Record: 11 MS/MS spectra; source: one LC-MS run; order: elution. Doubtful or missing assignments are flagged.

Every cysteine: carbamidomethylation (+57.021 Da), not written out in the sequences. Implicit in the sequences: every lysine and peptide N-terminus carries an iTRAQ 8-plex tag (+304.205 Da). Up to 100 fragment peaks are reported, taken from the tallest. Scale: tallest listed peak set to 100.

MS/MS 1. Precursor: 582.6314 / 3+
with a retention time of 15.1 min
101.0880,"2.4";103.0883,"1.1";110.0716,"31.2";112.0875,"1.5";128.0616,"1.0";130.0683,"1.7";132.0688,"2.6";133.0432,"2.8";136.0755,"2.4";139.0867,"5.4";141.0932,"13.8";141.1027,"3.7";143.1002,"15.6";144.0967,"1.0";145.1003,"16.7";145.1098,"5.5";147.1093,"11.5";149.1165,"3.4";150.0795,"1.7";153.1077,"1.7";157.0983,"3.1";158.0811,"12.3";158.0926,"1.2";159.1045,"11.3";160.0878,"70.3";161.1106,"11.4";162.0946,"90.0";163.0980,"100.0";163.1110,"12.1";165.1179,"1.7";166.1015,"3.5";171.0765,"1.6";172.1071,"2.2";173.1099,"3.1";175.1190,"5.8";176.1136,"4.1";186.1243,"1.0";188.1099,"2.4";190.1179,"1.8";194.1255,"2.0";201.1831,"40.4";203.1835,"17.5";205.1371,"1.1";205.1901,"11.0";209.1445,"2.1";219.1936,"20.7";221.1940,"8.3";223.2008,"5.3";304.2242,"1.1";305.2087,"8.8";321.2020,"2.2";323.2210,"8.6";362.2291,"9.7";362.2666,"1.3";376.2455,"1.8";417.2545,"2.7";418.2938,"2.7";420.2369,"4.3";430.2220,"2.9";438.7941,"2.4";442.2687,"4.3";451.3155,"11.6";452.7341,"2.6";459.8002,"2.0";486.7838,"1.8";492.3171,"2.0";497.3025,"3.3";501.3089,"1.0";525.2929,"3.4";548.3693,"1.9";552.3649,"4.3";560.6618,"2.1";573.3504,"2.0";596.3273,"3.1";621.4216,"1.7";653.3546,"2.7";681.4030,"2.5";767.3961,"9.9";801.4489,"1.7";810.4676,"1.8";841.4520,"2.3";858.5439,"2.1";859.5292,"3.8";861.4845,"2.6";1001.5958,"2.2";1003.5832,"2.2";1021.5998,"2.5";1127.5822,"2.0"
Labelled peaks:
y(1): 451.3155
y(2): 552.3649
y(3): 681.4030
y(4): 841.4520
b(1): 362.2291
b(2): 525.2929
b(3): 596.3273
b(4): 653.3546
b(5): 767.3961
b(6)^2: 452.7341
a(2): 497.3025
immonium H: 110.0716
immonium C(cam): 133.0432
immonium Y: 136.0755
intact tag: 305.2087
First choice: GYAGNHCETK isolated at M+1
Confidence in the match: 0.90
Theoretical neutral mass: 1743.8824 Da | Share of listed intensity explained: 14% | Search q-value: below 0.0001 | Protein match: Lactadherin (MFGE8, Q08431)

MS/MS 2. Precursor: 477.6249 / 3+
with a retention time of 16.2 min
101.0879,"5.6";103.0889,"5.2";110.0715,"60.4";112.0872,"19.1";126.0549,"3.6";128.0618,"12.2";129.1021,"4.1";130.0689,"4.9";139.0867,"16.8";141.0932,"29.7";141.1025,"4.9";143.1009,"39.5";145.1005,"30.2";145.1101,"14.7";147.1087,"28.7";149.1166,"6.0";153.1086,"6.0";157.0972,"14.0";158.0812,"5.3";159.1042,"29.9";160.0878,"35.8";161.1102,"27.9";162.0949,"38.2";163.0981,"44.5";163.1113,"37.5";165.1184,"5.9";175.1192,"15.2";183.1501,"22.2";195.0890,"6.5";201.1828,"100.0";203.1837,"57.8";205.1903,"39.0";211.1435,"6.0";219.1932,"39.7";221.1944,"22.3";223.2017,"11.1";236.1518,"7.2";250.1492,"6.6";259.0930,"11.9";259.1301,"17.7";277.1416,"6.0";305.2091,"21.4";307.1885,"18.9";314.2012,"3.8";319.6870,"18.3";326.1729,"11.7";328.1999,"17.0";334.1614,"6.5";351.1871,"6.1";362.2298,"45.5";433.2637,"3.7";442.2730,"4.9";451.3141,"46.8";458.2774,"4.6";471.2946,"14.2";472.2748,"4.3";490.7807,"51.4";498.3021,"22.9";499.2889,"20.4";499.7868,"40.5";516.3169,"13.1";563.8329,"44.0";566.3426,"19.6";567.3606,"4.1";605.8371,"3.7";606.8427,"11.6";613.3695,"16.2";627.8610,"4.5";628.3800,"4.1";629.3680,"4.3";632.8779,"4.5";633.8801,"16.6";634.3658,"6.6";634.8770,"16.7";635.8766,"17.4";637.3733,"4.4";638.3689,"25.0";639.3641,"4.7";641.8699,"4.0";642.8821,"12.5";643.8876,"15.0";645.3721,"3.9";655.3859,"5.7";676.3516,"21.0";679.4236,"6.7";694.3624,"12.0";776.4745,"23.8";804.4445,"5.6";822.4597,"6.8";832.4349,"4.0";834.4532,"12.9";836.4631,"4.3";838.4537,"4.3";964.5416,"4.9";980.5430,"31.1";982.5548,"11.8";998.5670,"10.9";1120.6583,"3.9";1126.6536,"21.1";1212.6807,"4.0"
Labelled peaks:
y(1): 451.3141
y(2): 566.3426
y(3): 679.4236
y(4): 776.4745
b(1): 362.2298
b(2): 499.2889
b(2)^2: 250.1492
b(3): 655.3859
b(3)^2: 328.1999
b(5)^2: 433.2637
b(6): 980.5430
b(6)^2: 490.7807
y(5)-NH3^2: 458.2774
b(3)-H2O: 637.3733
b(3)-NH3: 638.3689
b(3)-NH3^2: 319.6870
a(2): 471.2946
immonium H: 110.0715
immonium R-NH3: 112.0872
intact tag: 305.2091
First choice: GHRPLDK
Confidence in the match: 0.98
Theoretical neutral mass: 1429.8615 Da | Share of listed intensity explained: 26% | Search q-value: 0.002 | Protein match: Fibrinogen beta chain (FGB, P02675)

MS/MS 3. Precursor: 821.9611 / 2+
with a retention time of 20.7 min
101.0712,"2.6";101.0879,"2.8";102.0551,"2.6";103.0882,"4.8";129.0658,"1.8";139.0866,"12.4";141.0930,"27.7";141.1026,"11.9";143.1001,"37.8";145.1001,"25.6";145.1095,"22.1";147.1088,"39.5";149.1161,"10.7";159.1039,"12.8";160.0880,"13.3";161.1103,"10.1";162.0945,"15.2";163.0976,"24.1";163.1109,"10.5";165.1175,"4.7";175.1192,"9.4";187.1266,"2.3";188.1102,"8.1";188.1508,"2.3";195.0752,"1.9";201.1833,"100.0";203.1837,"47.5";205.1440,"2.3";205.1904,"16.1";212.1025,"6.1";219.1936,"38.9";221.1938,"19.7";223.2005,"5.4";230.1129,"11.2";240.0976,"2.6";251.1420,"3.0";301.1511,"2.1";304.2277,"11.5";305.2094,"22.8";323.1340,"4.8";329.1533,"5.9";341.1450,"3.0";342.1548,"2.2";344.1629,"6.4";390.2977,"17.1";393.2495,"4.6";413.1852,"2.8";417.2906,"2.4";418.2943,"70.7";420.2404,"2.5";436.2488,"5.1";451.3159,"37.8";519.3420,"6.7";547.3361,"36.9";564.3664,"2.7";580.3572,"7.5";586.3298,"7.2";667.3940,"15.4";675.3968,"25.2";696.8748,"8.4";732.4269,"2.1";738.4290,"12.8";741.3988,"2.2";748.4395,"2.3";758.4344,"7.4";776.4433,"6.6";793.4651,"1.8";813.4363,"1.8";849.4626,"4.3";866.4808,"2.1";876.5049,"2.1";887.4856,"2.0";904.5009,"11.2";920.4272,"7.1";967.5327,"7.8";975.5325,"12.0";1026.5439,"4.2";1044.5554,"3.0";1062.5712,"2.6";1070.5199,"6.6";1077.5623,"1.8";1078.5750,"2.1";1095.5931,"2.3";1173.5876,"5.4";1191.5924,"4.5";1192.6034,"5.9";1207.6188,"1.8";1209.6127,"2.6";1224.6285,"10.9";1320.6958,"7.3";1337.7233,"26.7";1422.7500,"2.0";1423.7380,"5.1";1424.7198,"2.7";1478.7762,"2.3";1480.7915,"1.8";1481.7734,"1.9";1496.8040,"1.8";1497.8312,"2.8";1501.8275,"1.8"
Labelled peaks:
y(1): 451.3159
y(2): 580.3572
y(3): 667.3940
y(4): 738.4290
y(5): 866.4808
y(6): 967.5327
y(7): 1095.5931
y(8): 1224.6285
b(1): 418.2943
b(2): 547.3361
b(3): 675.3968
b(4): 776.4433
b(5): 904.5009
b(6): 975.5325
b(7): 1062.5712
b(8): 1191.5924
y(5)-NH3: 849.4626
y(7)-NH3: 1078.5750
y(8)-NH3: 1207.6188
b(4)-H2O: 758.4344
b(5)-NH3: 887.4856
b(7)-H2O: 1044.5554
b(8)-H2O: 1173.5876
a(1): 390.2977
a(2): 519.3420
a(5): 876.5049
int TQA: 301.1511
immonium Q: 101.0712
immonium E: 102.0551
intact tag: 305.2094
b(8) iso1: 1192.6034
First choice: IEQTQASEK isolated at M+1
Confidence in the match: 0.99
Theoretical neutral mass: 1640.9195 Da | Share of listed intensity explained: 33% | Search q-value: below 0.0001 | Protein match: Laminin subunit alpha-4 (LAMA4, Q16363)

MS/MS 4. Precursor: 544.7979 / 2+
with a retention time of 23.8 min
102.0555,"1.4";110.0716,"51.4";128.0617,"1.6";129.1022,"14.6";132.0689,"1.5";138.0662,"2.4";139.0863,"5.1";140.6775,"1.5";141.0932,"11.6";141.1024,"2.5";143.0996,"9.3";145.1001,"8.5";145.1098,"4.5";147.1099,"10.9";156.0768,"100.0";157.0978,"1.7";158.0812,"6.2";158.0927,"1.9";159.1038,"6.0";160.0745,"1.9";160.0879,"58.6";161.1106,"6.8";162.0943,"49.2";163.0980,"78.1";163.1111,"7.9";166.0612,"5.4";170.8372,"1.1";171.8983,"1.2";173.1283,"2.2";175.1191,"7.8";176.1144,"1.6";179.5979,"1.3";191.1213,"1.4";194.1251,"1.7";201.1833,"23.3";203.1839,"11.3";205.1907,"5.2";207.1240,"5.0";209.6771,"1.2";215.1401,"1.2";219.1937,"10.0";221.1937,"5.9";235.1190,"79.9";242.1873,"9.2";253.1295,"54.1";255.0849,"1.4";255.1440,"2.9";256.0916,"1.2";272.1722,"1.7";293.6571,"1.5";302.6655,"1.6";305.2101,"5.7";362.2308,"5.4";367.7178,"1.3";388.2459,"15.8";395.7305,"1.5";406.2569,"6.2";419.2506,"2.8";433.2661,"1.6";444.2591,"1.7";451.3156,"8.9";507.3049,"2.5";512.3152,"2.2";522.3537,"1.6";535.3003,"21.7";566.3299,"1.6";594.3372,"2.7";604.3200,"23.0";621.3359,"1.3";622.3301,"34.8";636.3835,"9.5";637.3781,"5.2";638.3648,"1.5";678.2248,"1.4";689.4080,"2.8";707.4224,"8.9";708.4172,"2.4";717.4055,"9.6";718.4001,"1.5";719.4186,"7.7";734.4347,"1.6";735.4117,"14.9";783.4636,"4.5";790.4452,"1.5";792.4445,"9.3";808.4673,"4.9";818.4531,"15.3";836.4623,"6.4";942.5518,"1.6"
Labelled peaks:
y(1): 156.0768
y(2): 253.1295
b(1): 406.2569
b(2): 535.3003
b(3): 622.3301
b(4): 735.4117
b(5): 836.4623
y(1)-H2O: 138.0662
y(2)-H2O: 235.1190
b(3)-H2O: 604.3200
b(4)-H2O: 717.4055
b(5)-H2O: 818.4531
a(2): 507.3049
a(3): 594.3372
a(4): 707.4224
a(5): 808.4673
immonium E: 102.0555
immonium H: 110.0716
intact tag: 305.2101
First choice: TESLTPH
Confidence in the match: 0.98
Theoretical neutral mass: 1087.5816 Da | Share of listed intensity explained: 48% | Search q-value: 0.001 | Protein match: Somatomedin-B and thrombospondin type-1 domain-containing protein (SBSPON, Q8IVN8)

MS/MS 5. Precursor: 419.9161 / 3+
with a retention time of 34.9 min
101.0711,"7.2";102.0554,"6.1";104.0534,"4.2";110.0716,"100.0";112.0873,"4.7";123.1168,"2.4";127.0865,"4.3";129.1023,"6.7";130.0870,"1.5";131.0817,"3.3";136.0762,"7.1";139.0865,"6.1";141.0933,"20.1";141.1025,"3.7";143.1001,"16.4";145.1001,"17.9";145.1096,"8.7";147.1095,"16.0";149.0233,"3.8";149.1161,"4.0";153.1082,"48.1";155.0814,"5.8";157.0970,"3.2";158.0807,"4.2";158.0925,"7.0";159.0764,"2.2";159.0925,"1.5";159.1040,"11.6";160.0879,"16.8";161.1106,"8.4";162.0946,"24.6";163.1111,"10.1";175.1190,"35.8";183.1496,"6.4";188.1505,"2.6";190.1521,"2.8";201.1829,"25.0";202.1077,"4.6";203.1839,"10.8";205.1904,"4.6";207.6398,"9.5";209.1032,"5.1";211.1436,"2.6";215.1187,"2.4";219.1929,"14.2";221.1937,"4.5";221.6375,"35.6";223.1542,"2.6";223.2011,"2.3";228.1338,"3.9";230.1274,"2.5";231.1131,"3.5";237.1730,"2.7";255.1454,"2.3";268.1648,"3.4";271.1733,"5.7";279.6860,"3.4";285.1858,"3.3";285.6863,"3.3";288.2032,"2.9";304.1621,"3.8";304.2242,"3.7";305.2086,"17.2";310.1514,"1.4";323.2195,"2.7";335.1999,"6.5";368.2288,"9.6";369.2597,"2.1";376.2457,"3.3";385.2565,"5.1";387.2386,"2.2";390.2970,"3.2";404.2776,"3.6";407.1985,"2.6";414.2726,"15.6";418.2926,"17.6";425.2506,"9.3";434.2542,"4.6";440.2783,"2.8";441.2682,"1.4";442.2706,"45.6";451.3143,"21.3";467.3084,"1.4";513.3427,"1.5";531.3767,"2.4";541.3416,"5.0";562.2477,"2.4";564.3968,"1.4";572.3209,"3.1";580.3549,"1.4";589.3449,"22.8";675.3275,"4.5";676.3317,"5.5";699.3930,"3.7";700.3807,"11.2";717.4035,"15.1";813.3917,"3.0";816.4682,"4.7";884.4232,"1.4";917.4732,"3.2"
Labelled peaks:
y(1): 175.1190
y(2): 288.2032
y(3): 385.2565
y(5): 589.3449
y(6): 717.4035
b(1): 442.2706
b(1)^2: 221.6375
b(2): 541.3416
b(2)^2: 271.1733
b(3)^2: 335.1999
b(4): 816.4682
y(1)-NH3: 158.0925
y(3)-NH3: 368.2288
y(4)-NH3: 425.2506
y(5)-NH3: 572.3209
y(6)-NH3: 700.3807
a(1): 414.2726
a(2): 513.3427
int GPL: 268.1648
immonium Q: 101.0711
immonium H: 110.0716
immonium R-NH3: 112.0873
First choice: HVQFGPLR
Confidence in the match: 0.99
Theoretical neutral mass: 1256.7296 Da | Share of listed intensity explained: 41% | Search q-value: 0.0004 | Protein match: von Willebrand factor A domain-containing protein 1 (VWA1, Q6PCB0)

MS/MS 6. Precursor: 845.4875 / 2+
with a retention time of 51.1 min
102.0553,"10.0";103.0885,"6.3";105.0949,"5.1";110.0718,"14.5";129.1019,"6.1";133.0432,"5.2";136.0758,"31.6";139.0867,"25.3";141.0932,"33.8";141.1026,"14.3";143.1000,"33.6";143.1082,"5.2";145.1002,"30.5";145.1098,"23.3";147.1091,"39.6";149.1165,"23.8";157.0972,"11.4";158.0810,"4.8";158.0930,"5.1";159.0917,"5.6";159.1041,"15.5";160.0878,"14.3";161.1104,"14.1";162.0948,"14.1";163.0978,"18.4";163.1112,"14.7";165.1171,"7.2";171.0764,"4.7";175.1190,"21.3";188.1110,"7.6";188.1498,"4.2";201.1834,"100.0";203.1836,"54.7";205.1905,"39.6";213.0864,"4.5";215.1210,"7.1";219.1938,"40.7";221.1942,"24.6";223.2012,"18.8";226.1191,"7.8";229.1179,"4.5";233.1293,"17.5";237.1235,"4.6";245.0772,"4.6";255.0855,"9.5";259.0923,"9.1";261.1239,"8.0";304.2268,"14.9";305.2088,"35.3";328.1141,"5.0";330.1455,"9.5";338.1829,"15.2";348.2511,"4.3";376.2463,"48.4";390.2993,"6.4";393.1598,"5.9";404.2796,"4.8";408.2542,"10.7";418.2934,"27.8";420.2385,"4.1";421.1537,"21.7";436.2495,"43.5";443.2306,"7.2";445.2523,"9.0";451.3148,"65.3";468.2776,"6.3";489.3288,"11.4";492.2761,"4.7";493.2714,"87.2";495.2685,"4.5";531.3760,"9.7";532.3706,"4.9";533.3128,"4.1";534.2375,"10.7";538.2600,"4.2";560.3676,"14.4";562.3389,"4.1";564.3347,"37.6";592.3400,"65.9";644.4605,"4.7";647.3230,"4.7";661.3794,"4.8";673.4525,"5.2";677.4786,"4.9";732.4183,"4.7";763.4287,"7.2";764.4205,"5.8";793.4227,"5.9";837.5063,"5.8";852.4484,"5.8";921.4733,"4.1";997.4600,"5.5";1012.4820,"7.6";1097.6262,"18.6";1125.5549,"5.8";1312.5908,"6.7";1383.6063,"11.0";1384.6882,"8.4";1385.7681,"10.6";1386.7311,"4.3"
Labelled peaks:
y(1): 451.3148
y(3): 677.4786
y(4): 837.5063
y(6): 1097.6262
b(1): 436.2495
b(2): 493.2714
b(3): 592.3400
b(5): 852.4484
b(6): 1012.4820
b(7): 1125.5549
y(5)-NH3^2: 492.2761
a(1): 408.2542
a(3): 564.3347
int PYC: 421.1537
int PYCI: 534.2375
immonium C(cam): 133.0432
immonium Y: 136.0758
intact tag: 305.2088
First choice: MGVPYCIIK isolated at M+1
Confidence in the match: 0.99
Theoretical neutral mass: 1687.9615 Da | Share of listed intensity explained: 30% | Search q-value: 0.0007 | Protein match: Large ribosomal subunit protein eL8 (RPL7A, P62424)

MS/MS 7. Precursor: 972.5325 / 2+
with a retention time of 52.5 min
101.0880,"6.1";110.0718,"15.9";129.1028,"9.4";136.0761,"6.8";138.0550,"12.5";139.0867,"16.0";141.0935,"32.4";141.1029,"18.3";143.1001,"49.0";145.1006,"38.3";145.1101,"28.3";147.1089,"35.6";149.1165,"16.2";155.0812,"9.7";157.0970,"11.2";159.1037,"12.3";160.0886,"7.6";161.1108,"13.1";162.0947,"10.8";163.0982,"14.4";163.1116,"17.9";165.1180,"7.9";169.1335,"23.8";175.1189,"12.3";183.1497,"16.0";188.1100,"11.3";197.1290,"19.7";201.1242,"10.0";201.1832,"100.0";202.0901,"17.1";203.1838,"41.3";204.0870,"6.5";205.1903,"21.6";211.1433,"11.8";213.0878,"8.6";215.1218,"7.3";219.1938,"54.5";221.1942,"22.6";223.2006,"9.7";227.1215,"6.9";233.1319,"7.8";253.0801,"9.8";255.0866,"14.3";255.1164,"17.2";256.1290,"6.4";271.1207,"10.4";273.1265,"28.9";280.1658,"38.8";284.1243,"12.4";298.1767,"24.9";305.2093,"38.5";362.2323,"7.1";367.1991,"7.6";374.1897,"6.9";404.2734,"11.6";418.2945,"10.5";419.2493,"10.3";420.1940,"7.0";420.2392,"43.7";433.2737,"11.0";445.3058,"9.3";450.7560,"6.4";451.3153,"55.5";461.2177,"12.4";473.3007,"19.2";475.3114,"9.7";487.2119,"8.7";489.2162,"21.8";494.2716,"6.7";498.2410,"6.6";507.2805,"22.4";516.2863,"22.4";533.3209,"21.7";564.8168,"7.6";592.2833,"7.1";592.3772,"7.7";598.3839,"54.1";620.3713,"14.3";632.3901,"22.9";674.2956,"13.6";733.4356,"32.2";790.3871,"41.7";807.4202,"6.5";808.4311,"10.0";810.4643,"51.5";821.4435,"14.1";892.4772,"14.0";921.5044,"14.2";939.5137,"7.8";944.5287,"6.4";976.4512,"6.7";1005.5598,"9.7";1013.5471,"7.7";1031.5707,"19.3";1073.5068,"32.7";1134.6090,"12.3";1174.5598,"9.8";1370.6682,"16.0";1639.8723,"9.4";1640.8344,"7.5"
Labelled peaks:
y(1): 451.3153
y(2): 598.3839
y(4): 810.4643
y(5): 939.5137
b(2): 473.3007
b(3): 620.3713
b(5): 821.4435
b(6): 892.4772
b(7): 1005.5598
b(8): 1134.6090
y(5)-H2O: 921.5044
a(2): 445.3058
a(3): 592.3772
intact tag: 305.2093
First choice: PAFSNALEPDFK
Confidence in the match: 0.99
Theoretical neutral mass: 1943.0614 Da | Share of listed intensity explained: 18% | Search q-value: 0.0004 | Protein match: Dystroglycan 1 (DAG1, Q14118)

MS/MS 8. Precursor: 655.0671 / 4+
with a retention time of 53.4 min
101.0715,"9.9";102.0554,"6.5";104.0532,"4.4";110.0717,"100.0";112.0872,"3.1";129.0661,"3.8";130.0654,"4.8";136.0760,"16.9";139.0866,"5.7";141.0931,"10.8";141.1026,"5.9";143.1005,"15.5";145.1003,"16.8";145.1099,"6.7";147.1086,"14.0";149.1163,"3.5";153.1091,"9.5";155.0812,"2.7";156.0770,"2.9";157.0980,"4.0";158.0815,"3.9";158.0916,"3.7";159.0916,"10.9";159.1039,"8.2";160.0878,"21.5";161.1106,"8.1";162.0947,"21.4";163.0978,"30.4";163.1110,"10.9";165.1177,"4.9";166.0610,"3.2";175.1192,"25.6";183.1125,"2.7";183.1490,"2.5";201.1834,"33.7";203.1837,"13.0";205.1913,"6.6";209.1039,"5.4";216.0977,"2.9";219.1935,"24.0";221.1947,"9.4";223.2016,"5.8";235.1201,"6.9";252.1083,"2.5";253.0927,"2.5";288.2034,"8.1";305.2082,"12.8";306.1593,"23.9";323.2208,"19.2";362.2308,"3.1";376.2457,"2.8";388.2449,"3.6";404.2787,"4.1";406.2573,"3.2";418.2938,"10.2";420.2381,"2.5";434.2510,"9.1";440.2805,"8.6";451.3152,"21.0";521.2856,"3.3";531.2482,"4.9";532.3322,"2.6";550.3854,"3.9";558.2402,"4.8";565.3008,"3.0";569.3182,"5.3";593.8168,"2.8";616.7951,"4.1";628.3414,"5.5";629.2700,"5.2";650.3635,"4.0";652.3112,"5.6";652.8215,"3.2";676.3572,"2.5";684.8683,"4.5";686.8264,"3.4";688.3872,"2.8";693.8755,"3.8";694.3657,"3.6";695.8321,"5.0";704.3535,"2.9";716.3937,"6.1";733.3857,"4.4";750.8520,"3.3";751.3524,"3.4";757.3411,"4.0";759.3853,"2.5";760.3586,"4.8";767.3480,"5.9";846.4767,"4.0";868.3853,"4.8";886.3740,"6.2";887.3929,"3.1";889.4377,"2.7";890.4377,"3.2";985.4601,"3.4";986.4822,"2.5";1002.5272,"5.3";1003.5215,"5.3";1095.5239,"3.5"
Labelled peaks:
y(1): 175.1192
y(2): 306.1593
y(4): 558.2402
y(5): 629.2700
y(6): 757.3411
y(7): 886.3740
y(8): 985.4601
b(1): 434.2510
b(2): 521.2856
b(4): 767.3480
b(5): 868.3853
b(7): 1095.5239
b(8)^2: 616.7951
b(9)^2: 652.3112
b(10)^2: 695.8321
y(1)-NH3: 158.0916
b(10)-H2O^2: 686.8264
b(11)-H2O^2: 750.8520
b(11)-NH3^2: 751.3524
a(1): 406.2573
immonium Q: 101.0715
immonium E: 102.0554
immonium M: 104.0532
immonium H: 110.0717
immonium R-NH3: 112.0872
First choice: ESMDTINHASQLVEQAHDMR isolated at M+1
Confidence in the match: 0.98
Theoretical neutral mass: 2615.2375 Da | Share of listed intensity explained: 31% | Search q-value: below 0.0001 | Protein match: Laminin subunit alpha-4 (LAMA4, Q16363)

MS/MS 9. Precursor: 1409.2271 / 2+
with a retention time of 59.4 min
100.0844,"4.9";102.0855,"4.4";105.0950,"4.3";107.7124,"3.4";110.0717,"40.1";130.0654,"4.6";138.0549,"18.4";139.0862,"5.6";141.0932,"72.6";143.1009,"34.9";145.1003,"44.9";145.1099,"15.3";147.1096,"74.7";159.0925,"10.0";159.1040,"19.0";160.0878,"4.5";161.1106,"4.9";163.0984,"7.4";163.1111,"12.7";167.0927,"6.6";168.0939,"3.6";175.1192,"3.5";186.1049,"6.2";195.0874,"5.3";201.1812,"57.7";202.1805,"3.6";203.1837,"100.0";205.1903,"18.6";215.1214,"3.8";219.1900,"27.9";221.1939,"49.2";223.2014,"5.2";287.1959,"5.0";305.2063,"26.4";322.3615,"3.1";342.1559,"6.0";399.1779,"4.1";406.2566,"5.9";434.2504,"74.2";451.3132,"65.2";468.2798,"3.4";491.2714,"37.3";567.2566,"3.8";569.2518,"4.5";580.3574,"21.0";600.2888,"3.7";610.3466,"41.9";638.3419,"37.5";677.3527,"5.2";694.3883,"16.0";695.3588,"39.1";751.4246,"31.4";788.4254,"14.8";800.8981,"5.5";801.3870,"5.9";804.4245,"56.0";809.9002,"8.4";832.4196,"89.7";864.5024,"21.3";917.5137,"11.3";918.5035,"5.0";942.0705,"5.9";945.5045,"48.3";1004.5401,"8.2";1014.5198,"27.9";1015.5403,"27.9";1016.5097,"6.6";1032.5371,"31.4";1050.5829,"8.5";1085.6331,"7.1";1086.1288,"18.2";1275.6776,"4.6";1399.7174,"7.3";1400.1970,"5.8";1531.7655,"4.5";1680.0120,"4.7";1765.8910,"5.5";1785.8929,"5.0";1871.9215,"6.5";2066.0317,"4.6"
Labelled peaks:
y(1): 451.3132
y(2): 580.3574
y(4): 751.4246
y(5): 864.5024
y(6): 1050.5829
b(1): 434.2504
b(2): 491.2714
b(3): 638.3419
b(4): 695.3588
b(5): 832.4196
b(6): 945.5045
b(7): 1032.5371
b(13)^2: 809.9002
b(4)-H2O: 677.3527
b(7)-H2O: 1014.5198
b(13)-H2O^2: 800.8981
a(1): 406.2566
a(3): 610.3466
a(5): 804.4245
a(6): 917.5137
a(7): 1004.5401
p-NH3^2: 1399.7174
int GH-CO: 167.0927
int GH: 195.0874
int FGH: 342.1559
int GFGH: 399.1779
immonium H: 110.0717
immonium W: 159.0925
First choice: EGFGHLSPTGTTEFWLGNEK isolated at M+2
Confidence in the match: 0.99
Theoretical neutral mass: 2814.4438 Da | Share of listed intensity explained: 48% | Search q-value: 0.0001 | Protein match: Fibrinogen gamma chain (FGG, P02679)

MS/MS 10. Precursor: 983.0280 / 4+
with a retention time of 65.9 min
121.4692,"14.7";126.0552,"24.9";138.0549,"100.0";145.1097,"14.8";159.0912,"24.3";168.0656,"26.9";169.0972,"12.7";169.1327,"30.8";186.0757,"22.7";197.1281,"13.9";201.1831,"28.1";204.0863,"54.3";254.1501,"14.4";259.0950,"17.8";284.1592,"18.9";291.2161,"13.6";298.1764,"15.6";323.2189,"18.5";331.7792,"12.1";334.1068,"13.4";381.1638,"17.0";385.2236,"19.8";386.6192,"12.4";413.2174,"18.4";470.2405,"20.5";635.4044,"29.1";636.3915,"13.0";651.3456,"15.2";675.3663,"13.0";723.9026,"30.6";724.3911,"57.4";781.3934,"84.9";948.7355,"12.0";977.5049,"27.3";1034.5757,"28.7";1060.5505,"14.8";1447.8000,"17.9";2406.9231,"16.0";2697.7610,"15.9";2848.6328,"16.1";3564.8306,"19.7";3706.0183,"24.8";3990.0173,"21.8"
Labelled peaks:
y(3): 635.4044
y(7): 1034.5757
y(10)^2: 675.3663
y(11)^2: 723.9026
b(5): 781.3934
b(7): 977.5049
b(8)-H2O: 1060.5505
int PGV: 254.1501
int PVS: 284.1592
int PVT: 298.1764
int PPAF: 413.2174
int SPVW: 470.2405
immonium W: 159.0912
First choice: SSSSQPVTPVSPVWSPGVAPTQPPAFPTSNPSK isolated at M+2
Confidence in the match: 0.60

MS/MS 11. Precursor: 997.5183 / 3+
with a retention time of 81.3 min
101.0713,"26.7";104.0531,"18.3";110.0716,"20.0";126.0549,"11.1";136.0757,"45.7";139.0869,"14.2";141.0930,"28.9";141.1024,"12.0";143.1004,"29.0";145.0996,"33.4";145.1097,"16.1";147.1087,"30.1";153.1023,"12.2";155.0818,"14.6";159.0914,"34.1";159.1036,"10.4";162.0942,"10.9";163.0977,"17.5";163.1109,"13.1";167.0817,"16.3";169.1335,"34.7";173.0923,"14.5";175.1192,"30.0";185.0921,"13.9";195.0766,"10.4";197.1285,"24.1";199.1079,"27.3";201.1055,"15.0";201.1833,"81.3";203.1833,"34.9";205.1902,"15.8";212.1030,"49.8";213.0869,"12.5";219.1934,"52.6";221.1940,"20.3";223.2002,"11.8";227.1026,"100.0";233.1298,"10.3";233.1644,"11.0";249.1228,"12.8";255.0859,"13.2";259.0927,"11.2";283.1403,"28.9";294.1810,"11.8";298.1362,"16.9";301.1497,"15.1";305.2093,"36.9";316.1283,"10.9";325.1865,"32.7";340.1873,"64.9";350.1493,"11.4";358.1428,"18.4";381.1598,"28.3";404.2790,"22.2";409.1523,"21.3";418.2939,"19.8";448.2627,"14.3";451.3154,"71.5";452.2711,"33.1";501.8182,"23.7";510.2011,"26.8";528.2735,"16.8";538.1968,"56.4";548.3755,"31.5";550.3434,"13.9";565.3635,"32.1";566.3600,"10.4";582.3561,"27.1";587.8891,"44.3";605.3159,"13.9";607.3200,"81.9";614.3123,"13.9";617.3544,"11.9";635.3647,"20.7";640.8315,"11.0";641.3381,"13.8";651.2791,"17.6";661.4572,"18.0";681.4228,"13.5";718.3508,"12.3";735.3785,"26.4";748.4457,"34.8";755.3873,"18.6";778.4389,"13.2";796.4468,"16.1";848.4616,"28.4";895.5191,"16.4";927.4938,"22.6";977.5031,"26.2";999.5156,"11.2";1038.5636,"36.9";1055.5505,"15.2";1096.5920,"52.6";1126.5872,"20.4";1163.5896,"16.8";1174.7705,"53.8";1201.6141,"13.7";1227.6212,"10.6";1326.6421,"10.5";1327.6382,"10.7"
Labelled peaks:
y(1): 451.3154
y(2): 582.3561
y(3): 681.4228
y(6): 1038.5636
y(7): 1201.6141
b(2): 565.3635
b(5): 796.4468
b(6): 927.4938
b(8): 1055.5505
b(9): 1126.5872
b(10): 1227.6212
b(5)-H2O: 778.4389
immonium Q: 101.0713
immonium M: 104.0531
immonium Y: 136.0757
intact tag: 305.2093
First choice: FISGSMAGATAQTFIYPMEVMK isolated at M+2
Confidence in the match: 0.85
Runners-up: FISGSMAGATAQ[+0.9840]TFIYPMEVMK isolated at M+1 0.05
Deamidation and a 13C precursor both add about 1 Da.
Theoretical neutral mass: 2987.5420 Da | Share of listed intensity explained: 17% | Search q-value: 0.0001 | Protein match: Mitochondrial adenyl nucleotide antiporter SLC25A24 (SLC25A24, Q6NUK1)

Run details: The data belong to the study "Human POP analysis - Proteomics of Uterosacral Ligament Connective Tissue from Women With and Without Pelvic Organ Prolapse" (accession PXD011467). Taxon: Homo sapiens. Digestion was done with trypsin. Instrument used: Q Exactive.